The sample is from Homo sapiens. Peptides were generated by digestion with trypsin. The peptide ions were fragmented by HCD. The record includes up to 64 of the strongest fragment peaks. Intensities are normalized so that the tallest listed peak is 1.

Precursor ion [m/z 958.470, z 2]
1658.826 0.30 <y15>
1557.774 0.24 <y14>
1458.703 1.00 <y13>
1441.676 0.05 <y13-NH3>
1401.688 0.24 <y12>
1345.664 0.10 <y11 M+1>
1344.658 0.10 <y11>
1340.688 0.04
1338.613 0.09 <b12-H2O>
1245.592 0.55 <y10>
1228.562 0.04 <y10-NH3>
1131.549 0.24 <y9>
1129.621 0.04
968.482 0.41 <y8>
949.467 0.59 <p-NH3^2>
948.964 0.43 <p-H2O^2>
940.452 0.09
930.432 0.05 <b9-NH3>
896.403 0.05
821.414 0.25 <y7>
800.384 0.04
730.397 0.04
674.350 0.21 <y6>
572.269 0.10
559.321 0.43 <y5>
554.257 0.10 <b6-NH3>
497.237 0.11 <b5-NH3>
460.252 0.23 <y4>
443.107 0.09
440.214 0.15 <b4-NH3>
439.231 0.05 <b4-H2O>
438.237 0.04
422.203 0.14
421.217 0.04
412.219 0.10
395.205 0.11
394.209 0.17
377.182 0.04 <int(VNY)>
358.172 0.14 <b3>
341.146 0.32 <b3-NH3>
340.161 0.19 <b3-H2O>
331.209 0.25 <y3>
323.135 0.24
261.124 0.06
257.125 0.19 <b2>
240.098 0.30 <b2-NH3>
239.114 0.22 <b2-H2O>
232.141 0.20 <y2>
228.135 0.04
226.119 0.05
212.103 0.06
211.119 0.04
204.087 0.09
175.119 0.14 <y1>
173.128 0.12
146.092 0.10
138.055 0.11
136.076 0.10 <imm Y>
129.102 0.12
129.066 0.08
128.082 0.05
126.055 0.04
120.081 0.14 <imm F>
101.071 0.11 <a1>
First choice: QQTVGGVNYFFDVEVGR selected as M+1 (fairly confident, 90%)
Mods: none | Intensity explained: 78% | Cleavages seen: 15 of 16 | Protein match: Cystatin-SN (CST1, P01037) | Residues: 75-91 | Measured neutral mass: 1914.925 Da (M+1 peak) | Residues the ladder does not order: none